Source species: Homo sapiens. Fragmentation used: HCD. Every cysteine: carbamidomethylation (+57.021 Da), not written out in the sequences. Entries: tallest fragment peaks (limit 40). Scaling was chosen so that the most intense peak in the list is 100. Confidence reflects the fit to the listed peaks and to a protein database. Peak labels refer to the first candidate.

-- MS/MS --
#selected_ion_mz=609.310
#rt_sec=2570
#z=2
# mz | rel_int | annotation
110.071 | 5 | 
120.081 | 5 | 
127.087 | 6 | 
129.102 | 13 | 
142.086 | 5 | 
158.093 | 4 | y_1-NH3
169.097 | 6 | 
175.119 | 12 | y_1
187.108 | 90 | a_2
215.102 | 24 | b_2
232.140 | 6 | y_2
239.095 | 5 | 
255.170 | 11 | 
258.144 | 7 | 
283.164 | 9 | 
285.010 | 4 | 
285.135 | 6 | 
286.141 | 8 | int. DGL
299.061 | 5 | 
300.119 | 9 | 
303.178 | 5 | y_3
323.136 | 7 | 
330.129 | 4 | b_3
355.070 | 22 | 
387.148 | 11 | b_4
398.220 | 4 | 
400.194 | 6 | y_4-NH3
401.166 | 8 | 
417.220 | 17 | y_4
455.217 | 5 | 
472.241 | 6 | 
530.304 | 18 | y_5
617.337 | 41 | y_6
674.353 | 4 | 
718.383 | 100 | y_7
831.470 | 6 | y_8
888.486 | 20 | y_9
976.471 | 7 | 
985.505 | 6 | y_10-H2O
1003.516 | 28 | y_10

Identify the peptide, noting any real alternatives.
DVDGLTSINAGR [99%]

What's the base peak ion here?
The identity of the m/z 718.383 peak is y_7: the last 7 residues (TSINAGR), charge 1+.

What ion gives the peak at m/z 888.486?
That peak, m/z 888.486, is y_9: the last 9 residues (GLTSINAGR), charge 1+.